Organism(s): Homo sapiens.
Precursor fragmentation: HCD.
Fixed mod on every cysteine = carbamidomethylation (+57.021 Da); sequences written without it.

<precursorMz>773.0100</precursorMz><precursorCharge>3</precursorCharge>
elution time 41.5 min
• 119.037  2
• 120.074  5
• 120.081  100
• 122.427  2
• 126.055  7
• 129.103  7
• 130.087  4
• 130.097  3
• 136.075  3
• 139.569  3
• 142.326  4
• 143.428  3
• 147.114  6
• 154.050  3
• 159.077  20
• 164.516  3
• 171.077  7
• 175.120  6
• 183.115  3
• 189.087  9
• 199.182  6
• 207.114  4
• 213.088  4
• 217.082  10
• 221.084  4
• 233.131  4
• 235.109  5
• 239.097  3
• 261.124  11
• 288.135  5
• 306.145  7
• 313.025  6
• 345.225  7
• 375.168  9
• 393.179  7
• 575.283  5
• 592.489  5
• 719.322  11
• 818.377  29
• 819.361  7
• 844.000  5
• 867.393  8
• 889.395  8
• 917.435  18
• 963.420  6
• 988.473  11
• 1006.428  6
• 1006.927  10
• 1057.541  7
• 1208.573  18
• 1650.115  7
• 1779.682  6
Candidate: TGFSFTDDTHGYAVNEDDVAR
ID confidence: 0.99
Molecular formula: C99H141N27O38 | Calculated mass: 2315.9931 Da | Share of listed intensity explained: 64% | Neutral mass: 2316.008 Da
Fragment assignments:
175.120: y1
345.225: y3
575.283: y5
818.377: y7
917.435: y8
988.473: y9
1208.573: y11
889.395: y16 2+
1006.428: y18 2+
159.077: b2
306.145: b3
393.179: b4
288.135: b3-H2O
375.168: b4-H2O
189.087: internal-TD-CO
207.114: internal-FS-CO
217.082: internal-TD
235.109: internal-FS
120.081: immonium F
136.075: immonium Y
1006.927: y18 2+ 13C